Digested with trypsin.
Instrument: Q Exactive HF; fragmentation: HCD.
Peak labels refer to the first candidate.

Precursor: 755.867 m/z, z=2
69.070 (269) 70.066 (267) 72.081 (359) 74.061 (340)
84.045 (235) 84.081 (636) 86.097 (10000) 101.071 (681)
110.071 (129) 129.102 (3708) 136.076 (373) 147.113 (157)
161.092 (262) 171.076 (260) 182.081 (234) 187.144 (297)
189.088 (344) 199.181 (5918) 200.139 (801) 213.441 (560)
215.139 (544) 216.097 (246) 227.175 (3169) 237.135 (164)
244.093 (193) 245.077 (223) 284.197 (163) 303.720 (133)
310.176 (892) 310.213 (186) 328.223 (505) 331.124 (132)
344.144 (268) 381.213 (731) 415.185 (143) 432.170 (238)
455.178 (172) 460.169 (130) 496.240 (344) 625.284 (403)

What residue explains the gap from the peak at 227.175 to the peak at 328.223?
Gap of 101.048 observed, consistent with residue mass 101.048 for threonine (T).

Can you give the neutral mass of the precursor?
1509.719 Da, from (m/z − 1.00728) × 2.

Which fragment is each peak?
mz,ion
182.081,y1
310.176,y2
381.213,y3
496.240,y4
625.284,y5
227.175,b2
328.223,b3
310.213,b3-H2O
199.181,a2
161.092,internal TS-CO
171.076,internal TS-H2O
187.144,internal LT-CO
189.088,internal TS
200.139,internal AK
215.139,internal LT
216.097,internal SQ
244.093,internal QD
245.077,internal DE
331.124,internal SQD
344.144,internal DEV
415.185,internal VEDA
432.170,internal TSQD
460.169,internal SQDE
72.081,V immonium
74.061,T immonium
84.045,E-H2O immonium
84.081,K-NH3 immonium
86.097,L/I immonium
101.071,Q immonium
136.076,Y immonium

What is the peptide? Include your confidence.
ILTSQDEVEDAKY (0.99)

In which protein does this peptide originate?
Methionine aminopeptidase (map, A0A3F3GYI9), residues 249 to 261.